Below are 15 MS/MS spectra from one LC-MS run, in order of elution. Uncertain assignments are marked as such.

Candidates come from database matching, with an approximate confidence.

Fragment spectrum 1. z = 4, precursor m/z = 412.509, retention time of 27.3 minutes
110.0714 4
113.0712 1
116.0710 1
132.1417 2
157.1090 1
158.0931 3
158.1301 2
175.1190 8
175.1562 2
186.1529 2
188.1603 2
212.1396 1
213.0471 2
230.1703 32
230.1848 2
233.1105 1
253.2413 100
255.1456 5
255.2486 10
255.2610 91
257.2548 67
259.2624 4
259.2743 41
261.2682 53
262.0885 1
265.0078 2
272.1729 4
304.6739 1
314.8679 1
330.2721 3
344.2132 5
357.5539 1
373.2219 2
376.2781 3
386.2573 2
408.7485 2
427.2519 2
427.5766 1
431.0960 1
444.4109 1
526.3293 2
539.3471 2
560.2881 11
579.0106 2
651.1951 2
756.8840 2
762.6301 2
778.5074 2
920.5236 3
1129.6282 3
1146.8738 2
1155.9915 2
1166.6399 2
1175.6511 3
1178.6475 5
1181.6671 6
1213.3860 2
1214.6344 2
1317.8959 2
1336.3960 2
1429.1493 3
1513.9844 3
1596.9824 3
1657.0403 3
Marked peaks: 157.1090 y1-18; 158.0931 y1-17; 175.1190 y1; 230.1703 whole tag; 255.1456 y2-17; 272.1729 y2; 344.2132 b1; 373.2219 y3; 427.2519 b2-18; 560.2881 b3
Leading candidate: [TMT6plex]-NTDK[TMT6plex]K[TMT6plex]TPR, highly likely, 85%
Modifications: a TMT 6/10/11-plex tag on the N-terminus, a TMT 6/10/11-plex tag on K4 and a TMT 6/10/11-plex tag on K5; Share of listed intensity explained: 13%; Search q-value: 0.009; From protein: Dynein light intermediate chain, axonemal (MGAL_10B056931, A0A8B6HSL7); Measured neutral mass: 1646.007 Da

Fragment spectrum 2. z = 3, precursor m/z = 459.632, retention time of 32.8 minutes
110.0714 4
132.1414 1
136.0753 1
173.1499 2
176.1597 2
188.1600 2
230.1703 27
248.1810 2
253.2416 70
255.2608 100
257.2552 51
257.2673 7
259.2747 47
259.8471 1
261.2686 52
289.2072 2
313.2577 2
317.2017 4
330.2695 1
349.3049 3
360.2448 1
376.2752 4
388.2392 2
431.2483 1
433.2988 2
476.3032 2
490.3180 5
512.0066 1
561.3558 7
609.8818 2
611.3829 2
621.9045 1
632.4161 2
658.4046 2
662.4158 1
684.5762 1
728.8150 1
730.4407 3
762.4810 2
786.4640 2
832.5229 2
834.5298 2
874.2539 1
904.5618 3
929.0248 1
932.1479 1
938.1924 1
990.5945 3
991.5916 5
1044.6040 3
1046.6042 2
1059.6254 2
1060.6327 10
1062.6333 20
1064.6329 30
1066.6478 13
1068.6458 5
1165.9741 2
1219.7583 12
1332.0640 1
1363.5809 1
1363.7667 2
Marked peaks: 230.1703 whole tag; 289.2072 a1; 317.2017 b1; 360.2448 a2; 376.2752 y1; 388.2392 b2; 433.2988 y2; 490.3180 y3; 561.3558 y4
Leading candidate: [TMT6plex]-SAAK[TMT6plex]AGGK[TMT6plex], highly likely, 90%
Modifications: a TMT 6/10/11-plex tag on the N-terminus, a TMT 6/10/11-plex tag on K4 and a TMT 6/10/11-plex tag on K8; Share of listed intensity explained: 10%; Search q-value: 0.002; From protein: Elongation factor 1-alpha (EF1-alpha, Q6BD10); Measured neutral mass: 1375.874 Da

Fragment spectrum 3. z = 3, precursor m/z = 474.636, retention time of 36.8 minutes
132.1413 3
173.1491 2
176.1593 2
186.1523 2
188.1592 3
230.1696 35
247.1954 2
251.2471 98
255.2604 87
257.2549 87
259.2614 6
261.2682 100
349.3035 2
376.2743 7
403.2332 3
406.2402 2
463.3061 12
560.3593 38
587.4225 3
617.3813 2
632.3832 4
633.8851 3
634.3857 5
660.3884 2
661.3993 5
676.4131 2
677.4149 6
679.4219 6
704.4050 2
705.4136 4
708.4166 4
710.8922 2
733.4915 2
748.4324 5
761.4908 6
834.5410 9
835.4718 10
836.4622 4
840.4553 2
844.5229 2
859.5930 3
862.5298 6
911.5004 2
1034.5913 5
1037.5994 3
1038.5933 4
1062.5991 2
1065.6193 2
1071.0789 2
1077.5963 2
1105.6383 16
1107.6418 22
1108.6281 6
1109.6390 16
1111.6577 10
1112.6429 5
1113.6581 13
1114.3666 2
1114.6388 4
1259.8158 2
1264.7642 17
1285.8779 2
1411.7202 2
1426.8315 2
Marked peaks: 230.1696 whole tag; 376.2743 y1; 463.3061 y2; 560.3593 y3; 587.4225 b1; 661.3993 y4; 733.4915 a3; 748.4324 y5; 761.4908 b3; 834.5410 a4; 835.4718 y6; 844.5229 b4-18; 862.5298 b4
Leading candidate: [TMT6plex]-K[TMT6plex]SSTPSK[TMT6plex], highly likely, 90%
Modifications: a TMT 6/10/11-plex tag on the N-terminus, a TMT 6/10/11-plex tag on K1 and a TMT 6/10/11-plex tag on K7; Share of listed intensity explained: 19%; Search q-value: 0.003; Measured neutral mass: 1420.886 Da

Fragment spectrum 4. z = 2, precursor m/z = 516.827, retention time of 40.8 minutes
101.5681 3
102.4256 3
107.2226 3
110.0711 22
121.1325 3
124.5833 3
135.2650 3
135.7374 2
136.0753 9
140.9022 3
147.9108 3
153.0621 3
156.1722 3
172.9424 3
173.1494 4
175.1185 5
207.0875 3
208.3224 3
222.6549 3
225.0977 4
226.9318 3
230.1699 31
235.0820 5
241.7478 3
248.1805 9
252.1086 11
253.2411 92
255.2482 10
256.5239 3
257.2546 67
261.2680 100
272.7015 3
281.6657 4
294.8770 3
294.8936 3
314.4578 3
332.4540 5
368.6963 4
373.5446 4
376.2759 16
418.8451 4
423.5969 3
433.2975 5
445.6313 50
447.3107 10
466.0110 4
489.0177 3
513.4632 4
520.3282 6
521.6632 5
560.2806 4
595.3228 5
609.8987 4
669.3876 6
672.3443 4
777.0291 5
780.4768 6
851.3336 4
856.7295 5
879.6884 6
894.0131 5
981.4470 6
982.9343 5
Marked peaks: none made
Leading candidate: unassigned
Measured neutral mass: 1031.639 Da

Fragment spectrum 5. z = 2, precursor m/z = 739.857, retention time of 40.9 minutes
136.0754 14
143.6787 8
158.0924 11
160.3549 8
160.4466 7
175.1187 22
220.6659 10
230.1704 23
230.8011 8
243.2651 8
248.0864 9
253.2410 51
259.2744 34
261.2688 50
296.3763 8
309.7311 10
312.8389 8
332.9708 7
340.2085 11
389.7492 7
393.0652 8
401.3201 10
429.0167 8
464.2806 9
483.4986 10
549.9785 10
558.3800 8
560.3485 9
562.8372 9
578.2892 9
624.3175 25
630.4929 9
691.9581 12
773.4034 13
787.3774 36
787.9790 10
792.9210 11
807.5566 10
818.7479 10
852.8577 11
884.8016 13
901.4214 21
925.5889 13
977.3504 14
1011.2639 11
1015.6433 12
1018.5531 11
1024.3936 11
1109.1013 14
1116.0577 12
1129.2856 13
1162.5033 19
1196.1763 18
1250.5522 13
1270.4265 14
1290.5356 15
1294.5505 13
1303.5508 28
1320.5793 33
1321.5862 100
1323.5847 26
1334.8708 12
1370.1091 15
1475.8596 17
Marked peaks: 136.0754 immonium Y; 158.0924 y1-17; 175.1187 y1; 230.1704 whole tag; 578.2892 y5; 624.3175 b4; 787.3774 b5; 901.4214 b6; 1162.5033 y10
Leading candidate: [TMT6plex]-SGSYYNTQSSR, more likely than not, 75%
Measured neutral mass: 1477.699 Da

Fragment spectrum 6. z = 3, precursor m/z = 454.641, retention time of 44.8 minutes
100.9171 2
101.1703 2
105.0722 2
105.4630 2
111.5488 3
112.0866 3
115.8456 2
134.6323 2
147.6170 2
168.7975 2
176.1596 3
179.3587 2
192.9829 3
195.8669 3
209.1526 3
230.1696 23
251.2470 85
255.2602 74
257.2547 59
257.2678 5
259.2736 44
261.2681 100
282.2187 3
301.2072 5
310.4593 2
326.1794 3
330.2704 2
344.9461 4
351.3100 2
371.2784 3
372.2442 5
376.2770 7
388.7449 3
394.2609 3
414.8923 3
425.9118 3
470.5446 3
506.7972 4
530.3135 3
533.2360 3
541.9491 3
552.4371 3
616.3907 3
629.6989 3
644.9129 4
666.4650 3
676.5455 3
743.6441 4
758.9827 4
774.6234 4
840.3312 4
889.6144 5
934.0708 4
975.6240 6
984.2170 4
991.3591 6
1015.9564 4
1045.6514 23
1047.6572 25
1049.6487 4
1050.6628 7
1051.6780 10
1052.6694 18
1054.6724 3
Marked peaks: 230.1696 whole tag; 301.2072 b1; 372.2442 b2; 376.2770 y1; 530.3135 b4
Leading candidate: [TMT6plex]-AATGVK[TMT6plex]K[TMT6plex], more likely than not, 80%
Measured neutral mass: 1360.901 Da

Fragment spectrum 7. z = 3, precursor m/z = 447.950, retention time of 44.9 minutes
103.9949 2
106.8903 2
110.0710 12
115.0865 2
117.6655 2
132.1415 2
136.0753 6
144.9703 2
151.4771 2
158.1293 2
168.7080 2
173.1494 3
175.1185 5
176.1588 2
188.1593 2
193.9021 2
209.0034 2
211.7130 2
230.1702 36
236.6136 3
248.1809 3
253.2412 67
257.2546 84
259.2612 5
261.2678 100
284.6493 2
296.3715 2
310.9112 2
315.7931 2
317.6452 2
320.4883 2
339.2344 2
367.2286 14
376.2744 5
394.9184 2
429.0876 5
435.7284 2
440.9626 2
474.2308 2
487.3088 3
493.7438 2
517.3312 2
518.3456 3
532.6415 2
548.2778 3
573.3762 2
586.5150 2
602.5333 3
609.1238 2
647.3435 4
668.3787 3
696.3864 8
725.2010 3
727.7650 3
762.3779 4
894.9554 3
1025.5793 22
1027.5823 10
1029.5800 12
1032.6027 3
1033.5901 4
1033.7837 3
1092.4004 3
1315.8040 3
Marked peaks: none made
Leading candidate: no confident match
Measured neutral mass: 1340.828 Da

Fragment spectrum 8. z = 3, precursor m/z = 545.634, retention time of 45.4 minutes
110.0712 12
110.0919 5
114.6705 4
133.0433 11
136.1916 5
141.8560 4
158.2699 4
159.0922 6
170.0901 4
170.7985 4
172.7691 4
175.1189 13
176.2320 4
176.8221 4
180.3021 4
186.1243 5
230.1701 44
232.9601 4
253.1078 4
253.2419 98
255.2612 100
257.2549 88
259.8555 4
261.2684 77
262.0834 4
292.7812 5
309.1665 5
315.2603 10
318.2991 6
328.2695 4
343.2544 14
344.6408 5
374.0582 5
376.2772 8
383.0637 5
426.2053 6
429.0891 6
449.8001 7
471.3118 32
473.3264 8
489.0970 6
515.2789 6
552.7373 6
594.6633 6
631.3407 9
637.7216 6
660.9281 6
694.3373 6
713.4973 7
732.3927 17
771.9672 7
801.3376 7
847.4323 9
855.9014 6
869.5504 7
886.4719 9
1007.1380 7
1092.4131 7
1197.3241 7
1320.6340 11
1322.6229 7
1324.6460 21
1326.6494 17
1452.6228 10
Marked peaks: 133.0433 immonium C(cam); 175.1189 y1; 230.1701 whole tag; 315.2603 a1; 343.2544 b1; 471.3118 b2; 631.3407 b3; 732.3927 b4; 886.4719 y5-17
Leading candidate: [TMT6plex]-IQC[Carbamidomethyl]TPNC[Carbamidomethyl]K[TMT6plex]R, more likely than not, 70%
Measured neutral mass: 1633.880 Da

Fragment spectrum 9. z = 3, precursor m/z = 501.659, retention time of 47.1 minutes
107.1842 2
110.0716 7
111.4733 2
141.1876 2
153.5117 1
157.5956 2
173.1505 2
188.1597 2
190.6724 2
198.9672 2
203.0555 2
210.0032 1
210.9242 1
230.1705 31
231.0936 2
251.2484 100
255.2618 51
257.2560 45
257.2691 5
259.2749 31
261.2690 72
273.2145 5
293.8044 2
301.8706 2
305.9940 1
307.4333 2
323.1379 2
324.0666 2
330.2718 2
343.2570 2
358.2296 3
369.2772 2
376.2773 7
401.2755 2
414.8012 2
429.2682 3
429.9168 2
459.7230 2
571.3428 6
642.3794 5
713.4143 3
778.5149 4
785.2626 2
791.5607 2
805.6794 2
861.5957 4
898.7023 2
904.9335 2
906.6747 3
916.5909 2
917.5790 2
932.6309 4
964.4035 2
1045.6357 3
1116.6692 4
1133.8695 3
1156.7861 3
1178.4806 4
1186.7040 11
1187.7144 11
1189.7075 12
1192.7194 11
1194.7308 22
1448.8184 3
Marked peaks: 230.1705 whole tag; 273.2145 a1; 358.2296 b2; 376.2773 y1; 401.2755 a3; 429.2682 b3; 571.3428 b5; 642.3794 b6; 713.4143 b7; 861.5957 y4; 932.6309 y5
Leading candidate: [TMT6plex]-AGAAAAAGK[TMT6plex]K[TMT6plex], highly likely, 85%
Modifications: a TMT 6/10/11-plex tag on the N-terminus, a TMT 6/10/11-plex tag on K9 and a TMT 6/10/11-plex tag on K10; Share of listed intensity explained: 13%; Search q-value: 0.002; From protein: Sperm flagellar protein 2 (MGAL_10B022787, A0A8B6BJV7); Measured neutral mass: 1501.955 Da

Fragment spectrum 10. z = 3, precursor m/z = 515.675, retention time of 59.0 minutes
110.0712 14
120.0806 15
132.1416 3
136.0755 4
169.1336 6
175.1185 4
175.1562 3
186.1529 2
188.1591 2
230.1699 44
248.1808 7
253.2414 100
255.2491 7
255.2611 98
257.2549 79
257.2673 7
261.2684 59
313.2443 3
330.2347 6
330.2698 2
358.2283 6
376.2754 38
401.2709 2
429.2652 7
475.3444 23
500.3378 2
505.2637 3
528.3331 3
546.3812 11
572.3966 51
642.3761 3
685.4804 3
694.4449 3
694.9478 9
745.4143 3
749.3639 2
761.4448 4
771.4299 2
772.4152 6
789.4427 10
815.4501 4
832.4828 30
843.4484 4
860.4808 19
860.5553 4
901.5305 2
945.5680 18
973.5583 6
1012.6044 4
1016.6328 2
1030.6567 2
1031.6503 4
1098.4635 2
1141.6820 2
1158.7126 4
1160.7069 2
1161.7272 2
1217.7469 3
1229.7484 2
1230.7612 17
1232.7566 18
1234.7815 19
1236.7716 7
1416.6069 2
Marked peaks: 230.1699 whole tag; 330.2347 a1; 358.2283 b1; 376.2754 y1; 401.2709 a2; 429.2652 b2; 500.3378 a3; 528.3331 b3; 546.3812 y3; 642.3761 b4
Leading candidate: [TMT6plex]-QAVNK[TMT6plex]GIK[TMT6plex], more likely than not, 80%
Measured neutral mass: 1544.003 Da

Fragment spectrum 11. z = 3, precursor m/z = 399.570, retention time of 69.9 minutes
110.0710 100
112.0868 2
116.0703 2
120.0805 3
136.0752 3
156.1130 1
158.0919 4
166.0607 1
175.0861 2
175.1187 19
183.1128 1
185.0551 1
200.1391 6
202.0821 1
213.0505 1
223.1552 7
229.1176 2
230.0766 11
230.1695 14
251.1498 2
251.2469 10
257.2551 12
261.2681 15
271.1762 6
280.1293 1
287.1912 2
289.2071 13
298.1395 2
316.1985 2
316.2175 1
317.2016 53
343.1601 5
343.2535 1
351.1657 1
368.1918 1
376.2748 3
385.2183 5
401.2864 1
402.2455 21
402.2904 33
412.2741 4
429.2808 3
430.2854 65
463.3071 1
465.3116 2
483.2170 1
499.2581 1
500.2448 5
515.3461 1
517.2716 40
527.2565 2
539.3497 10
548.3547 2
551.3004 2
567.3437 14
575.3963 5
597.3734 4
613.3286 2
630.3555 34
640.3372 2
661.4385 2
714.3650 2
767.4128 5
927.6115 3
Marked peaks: 110.0710 immonium H; 112.0868 immonium R-17; 158.0919 y1-17; 175.1187 y1; 202.0821 internal DN-28; 223.1552 internal LH-28; 229.1176 internal ID; 230.0766 internal DN; 230.1695 whole tag; 251.1498 internal LH; 271.1762 y2-17; 289.2071 a1; 317.2016 b1; 343.1601 internal IDN; 385.2183 y3-17; 402.2455 y3; 402.2904 a2; 412.2741 b2-18; 430.2854 b2; 499.2581 y4-18; 500.2448 y4-17; 517.2716 y4; 539.3497 a3; 567.3437 b3; 613.3286 y5-17; 630.3555 y5; 767.4128 y6
Leading candidate: [TMT6plex]-SLHIDNIR, highly likely, 95%
Modifications: a TMT 6/10/11-plex tag on the N-terminus; Share of listed intensity explained: 82%; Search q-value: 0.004; From protein: Coronin (MGAL_10B069453, A0A8B6CM73); Measured neutral mass: 1195.688 Da

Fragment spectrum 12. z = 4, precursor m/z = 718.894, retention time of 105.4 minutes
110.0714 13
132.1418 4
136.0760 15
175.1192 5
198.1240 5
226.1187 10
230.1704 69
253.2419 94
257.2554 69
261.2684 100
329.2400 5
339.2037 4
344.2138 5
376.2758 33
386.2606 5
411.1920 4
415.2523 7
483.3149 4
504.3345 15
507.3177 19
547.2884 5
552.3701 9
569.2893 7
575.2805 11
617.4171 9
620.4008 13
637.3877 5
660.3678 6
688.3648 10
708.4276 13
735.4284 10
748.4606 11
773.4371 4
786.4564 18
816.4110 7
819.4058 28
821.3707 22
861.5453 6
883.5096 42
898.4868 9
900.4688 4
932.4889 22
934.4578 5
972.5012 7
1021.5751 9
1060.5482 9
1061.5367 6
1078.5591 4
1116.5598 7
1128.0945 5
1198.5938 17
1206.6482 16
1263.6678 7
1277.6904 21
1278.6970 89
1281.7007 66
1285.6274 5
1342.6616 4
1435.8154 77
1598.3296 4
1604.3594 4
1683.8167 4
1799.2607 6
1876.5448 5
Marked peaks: none made
Leading candidate: unknown
Measured neutral mass: 2871.547 Da

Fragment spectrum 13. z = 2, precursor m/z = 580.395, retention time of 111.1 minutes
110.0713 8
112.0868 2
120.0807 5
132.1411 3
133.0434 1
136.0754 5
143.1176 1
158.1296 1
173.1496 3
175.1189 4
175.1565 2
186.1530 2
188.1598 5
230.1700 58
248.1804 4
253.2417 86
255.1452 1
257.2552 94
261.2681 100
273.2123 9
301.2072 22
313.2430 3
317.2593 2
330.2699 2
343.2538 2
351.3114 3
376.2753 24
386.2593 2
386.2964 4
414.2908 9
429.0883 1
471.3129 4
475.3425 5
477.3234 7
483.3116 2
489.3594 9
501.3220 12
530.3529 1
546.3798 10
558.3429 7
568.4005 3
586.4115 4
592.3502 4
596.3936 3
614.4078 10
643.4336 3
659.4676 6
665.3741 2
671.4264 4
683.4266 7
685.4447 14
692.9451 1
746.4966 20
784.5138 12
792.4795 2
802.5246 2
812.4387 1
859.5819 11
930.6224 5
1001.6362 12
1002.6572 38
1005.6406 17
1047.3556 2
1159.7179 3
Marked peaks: none made
Leading candidate: unidentified
Measured neutral mass: 1158.775 Da

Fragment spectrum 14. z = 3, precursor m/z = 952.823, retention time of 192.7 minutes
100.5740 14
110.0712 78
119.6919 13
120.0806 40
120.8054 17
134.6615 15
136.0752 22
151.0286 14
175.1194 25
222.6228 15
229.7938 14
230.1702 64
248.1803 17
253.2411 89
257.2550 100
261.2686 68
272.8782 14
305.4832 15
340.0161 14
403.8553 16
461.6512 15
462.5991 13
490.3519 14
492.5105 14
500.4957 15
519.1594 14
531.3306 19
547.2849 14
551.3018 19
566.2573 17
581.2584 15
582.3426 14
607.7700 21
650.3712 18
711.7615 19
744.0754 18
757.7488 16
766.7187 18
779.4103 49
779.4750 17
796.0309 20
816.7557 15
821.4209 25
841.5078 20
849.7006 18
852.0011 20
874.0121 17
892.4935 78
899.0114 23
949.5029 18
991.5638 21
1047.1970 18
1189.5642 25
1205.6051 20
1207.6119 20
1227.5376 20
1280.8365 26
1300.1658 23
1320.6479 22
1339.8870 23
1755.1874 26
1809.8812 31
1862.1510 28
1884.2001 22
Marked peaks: 136.0752 immonium Y; 175.1194 y1; 230.1702 whole tag; 551.3018 b3; 650.3712 b4; 779.4103 b5; 892.4935 b6; 991.5638 b7; 1205.6051 y10
Leading candidate: [TMT6plex]-YGTVELVC[Carbamidomethyl]TITANPAANTVQWYR, highly likely, 85%
Modifications: a TMT 6/10/11-plex tag on the N-terminus and carbamidomethylation on C8; Share of listed intensity explained: 20%; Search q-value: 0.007; Measured neutral mass: 2855.447 Da

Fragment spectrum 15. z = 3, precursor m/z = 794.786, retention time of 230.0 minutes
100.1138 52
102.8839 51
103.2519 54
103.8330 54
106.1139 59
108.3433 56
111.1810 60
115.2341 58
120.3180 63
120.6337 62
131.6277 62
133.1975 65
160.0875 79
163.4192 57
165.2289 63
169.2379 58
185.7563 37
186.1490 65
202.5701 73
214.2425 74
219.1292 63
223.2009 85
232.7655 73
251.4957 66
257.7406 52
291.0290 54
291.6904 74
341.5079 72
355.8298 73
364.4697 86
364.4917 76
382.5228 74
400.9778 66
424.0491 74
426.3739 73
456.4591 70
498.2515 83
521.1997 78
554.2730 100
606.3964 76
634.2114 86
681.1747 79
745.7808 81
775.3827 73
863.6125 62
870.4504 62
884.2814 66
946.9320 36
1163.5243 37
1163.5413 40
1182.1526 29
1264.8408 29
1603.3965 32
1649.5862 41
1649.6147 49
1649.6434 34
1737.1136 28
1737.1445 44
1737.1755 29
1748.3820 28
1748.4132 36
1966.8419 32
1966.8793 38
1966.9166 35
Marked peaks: none made
Leading candidate: no peptide assigned
Measured neutral mass: 2381.336 Da

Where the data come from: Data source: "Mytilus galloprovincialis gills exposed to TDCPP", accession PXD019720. The biological source of the sample is Mytilus galloprovincialis. Sample details: run type: fraction series; material: gills; mixed conditions: control, solvent control (acetone) and TDCPP 10 µg/L at 7 and 28 days; extract: high pH reversed-phase peptide fraction; fraction: fraction 7. The peptides come from proteins digested with trypsin. Mass spectrometer used: LTQ Orbitrap Elite.